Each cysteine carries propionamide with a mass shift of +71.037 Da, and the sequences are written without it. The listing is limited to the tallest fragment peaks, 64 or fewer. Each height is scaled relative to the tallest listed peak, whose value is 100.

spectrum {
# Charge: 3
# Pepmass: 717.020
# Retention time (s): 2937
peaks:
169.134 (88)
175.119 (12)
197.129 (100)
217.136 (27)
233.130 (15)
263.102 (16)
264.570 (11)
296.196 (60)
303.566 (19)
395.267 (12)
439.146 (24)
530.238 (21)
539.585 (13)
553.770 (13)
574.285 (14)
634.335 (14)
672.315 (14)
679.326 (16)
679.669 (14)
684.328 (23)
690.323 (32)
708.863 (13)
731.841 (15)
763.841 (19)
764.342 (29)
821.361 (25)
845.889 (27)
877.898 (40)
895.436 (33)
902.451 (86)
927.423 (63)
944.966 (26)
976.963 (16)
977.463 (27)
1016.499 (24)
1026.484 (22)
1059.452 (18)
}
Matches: {"VPVVIDM(ox)PEHNPGNLGGTMR": 0.99}
Formula: C91H149N27O29S2
Calculated mass: 2148.0456 Da
Share of listed intensity explained: 69%
Cleavages seen: 10 of 19
Organism: Bos taurus
Neutral mass: 2148.038 Da
Assignments: 175.119 (y1+), 634.335 (y6+), 902.451 (y9+), 1016.499 (y10+), 690.323 (y13++), 763.841 (y14++), 821.361 (y15++), 877.898 (y16++), 927.423 (y17++), 976.963 (y18++), 197.129 (b2+), 296.196 (b3+), 395.267 (b4+), 731.841 (y14-CH4SO++), 895.436 (y17-CH4SO++), 944.966 (y18-CH4SO++), 169.134 (a2+), 764.342 (y14++ M+1), 977.463 (y18++ M+1)

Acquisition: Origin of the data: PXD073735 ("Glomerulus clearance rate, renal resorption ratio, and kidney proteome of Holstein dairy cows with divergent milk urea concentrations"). Sample organism: Bos taurus. Sample details: strain: German Holstein; material: kidney cortex and medulla; medium: total mixed ration, 15% crude protein. Digestion enzyme: trypsin. Spectra from Q Exactive HF.